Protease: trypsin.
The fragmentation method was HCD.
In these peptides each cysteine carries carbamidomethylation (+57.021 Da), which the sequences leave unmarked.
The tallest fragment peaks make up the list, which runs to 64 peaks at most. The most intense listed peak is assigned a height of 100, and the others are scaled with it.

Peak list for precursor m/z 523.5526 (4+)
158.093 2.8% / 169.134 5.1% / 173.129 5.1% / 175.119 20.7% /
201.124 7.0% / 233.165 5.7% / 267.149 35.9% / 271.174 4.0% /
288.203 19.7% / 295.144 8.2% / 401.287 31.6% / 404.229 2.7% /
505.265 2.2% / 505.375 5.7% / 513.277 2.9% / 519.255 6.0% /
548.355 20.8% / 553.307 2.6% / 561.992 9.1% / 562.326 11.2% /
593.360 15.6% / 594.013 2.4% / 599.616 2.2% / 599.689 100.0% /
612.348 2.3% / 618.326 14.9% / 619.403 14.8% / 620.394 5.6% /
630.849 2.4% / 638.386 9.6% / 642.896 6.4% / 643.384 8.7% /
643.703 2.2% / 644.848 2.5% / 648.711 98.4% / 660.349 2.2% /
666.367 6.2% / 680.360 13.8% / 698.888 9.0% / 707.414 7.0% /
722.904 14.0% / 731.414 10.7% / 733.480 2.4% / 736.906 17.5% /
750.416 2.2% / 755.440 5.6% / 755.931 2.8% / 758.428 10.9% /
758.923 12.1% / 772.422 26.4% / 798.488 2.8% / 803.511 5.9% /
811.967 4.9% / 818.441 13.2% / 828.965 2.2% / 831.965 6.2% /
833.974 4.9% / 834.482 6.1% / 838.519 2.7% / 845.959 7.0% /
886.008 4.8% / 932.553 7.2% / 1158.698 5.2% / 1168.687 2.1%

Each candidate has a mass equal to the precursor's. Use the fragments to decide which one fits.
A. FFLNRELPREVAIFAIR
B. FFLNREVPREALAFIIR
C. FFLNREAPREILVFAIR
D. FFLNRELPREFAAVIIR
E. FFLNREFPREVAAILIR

Answer B: FFLNREVPREALAFIIR. b and y ions matched to peaks: 10 for A, 18 for B, 8 for C, 10 for D and 10 for E.

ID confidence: 99%
Ion assignments: 158.09 y1-NH3 | 175.12 y1 | 267.15 a2 | 271.17 y2-NH3 | 288.20 y2 | 295.14 b2 | 401.29 y3 | 513.28 internal LNRE | 548.36 y4 | 561.99 y14^3 | 562.33 y14^3 13C | 593.36 y10^2 | 599.69 y15^3 | 642.90 y11^2 | 644.85 b10^2 | 648.71 y16^3 | 680.36 b11^2 | 707.41 y12^2 | 736.91 b12^2 | 772.42 b13^2 | 803.51 y7 | 833.97 y14-NH3^2 | 834.48 y14-NH3^2 13C | 845.96 b14^2 | 932.55 y8 | 1168.69 y10-NH3